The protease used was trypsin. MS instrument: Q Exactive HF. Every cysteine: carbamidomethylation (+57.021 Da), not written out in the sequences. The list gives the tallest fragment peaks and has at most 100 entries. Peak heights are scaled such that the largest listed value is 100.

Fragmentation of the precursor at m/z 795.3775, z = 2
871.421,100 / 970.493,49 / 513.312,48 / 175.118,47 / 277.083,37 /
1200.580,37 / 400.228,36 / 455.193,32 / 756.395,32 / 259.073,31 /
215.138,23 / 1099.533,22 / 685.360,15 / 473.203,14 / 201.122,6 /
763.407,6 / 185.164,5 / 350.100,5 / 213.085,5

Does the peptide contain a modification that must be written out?
Yes, record oxidation on M2.

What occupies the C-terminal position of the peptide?
Arginine (R)

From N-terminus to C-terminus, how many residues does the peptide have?
Its length is 15 residues.

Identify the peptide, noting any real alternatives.
TM(ox)IEEVDAGDLPGAR
P(correct): 95%

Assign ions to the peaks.
175.118 y1 | 400.228 y4 | 513.312 y5 | 685.360 y7 | 756.395 y8 | 871.421 y9 | 970.493 y10 | 1099.533 y11 | 473.203 b4-H2O

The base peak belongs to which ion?
m/z 871.421 = y9; the last 9 residues (DAGDLPGAR), charge 1+.